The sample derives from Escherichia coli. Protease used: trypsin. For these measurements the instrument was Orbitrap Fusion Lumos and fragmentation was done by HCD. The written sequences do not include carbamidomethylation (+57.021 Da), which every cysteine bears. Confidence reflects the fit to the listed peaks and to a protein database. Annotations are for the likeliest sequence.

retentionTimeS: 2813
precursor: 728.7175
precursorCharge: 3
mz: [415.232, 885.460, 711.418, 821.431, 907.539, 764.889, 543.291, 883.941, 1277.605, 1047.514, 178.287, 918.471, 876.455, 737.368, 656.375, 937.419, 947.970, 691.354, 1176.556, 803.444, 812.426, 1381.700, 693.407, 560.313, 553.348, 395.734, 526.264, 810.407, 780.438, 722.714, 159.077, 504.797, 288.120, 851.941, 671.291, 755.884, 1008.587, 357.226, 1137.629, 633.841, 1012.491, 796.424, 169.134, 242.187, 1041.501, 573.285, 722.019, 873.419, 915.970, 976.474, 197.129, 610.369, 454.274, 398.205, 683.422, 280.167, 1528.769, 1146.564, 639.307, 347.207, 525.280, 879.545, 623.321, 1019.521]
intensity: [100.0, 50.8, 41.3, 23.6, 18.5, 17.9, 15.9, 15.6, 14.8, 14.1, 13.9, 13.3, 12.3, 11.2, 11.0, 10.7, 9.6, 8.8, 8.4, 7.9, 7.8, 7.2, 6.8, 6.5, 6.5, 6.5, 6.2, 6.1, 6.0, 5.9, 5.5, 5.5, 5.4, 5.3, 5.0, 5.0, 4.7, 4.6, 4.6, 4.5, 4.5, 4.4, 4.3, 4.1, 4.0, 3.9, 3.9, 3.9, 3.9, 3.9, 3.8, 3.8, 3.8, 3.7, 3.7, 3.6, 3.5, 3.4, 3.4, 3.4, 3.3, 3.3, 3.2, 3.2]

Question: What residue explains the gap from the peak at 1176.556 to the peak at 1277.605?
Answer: The gap comes to 101.049. The residue that fits is threonine (T), residue mass 101.048.

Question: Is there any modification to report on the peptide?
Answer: No, there is none to report.

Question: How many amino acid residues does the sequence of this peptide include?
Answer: 20 residues long.

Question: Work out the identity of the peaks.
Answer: 415.232 y4; 543.291 y5; 656.375 y6; 803.444 y7; 918.471 y8; 1047.514 y9; 1176.556 y10; 1277.605 y11; 639.307 y11++; 737.368 y13++; 357.226 b3; 454.274 b4; 553.348 b5; 610.369 b6; 711.418 b7; 907.539 b9; 1008.587 b10; 504.797 b10++; 1137.629 b11; 633.841 b12++; 1381.700 b13; 691.354 b13++; 1528.769 b14; 764.889 b14++; 821.431 b15++; 885.460 b16++; 1019.521 b19++; 398.205 y4-NH3; 526.264 y5-NH3; 693.407 b7-H2O; 347.207 b7-H2O++; 395.734 b8-H2O++; 560.313 b11-H2O++; 755.884 b14-H2O++; 812.426 b15-H2O++; 876.455 b16-H2O++; 683.422 a7; 879.545 a9; 722.714 parent-H2O+++; 159.077 int. GT; 169.134 int. PV-CO; 197.129 int. PV; 671.291 int. PVTEED

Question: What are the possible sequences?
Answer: RVTPVGTPVTEEDFLQPGNK (confidence 0.99)

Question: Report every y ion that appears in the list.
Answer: y4, y5, y6, y7, y8, y9, y10, y11 and y13.